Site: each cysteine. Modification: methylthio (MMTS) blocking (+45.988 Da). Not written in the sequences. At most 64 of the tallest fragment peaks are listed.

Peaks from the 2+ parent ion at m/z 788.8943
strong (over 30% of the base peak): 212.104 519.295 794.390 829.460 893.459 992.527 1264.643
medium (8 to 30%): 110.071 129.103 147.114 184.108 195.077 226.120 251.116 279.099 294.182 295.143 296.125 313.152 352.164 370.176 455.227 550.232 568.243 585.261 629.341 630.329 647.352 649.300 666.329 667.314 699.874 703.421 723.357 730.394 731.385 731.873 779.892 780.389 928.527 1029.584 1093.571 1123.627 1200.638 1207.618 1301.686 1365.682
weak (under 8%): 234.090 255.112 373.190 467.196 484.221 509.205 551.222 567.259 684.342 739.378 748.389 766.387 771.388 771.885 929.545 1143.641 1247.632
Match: NPTGNTVVM(ox)QPQFK (confidence 99%)
Chemical formula: C68H109N19O22S | Theoretical neutral mass: 1575.7715 Da | Backbone bonds with an ion: 12 of 13 | Taxon: Saccharomyces cerevisiae | Measured neutral mass: 1575.774 Da
Peak assignments:
147.114: y1
294.182: y2
519.295: y4
647.352: y5
794.390: y6
893.459: y7
992.527: y8
1093.571: y9
1207.618: y10
1264.643: y11
1365.682: y12
731.873: y13^2
212.104: b2
313.152: b3
370.176: b4
484.221: b5
585.261: b6
129.103: y1-H2O
630.329: y5-NH3
730.394: y6-CH4SO
829.460: y7-CH4SO
928.527: y8-CH4SO
1029.584: y9-CH4SO
1200.638: y11-CH4SO
1301.686: y12-CH4SO
699.874: y13-CH4SO^2
723.357: y13-NH3^2
195.077: b2-NH3
295.143: b3-H2O
296.125: b3-NH3
352.164: b4-H2O
567.259: b6-H2O
568.243: b6-NH3
666.329: b7-H2O
667.314: b7-NH3
184.108: a2
779.892: precursor-H2O^2
780.389: precursor-NH3^2
226.120: int. QP
373.190: int. PQF

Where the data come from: The origin of the sample is Saccharomyces cerevisiae. Digestion was done with trypsin.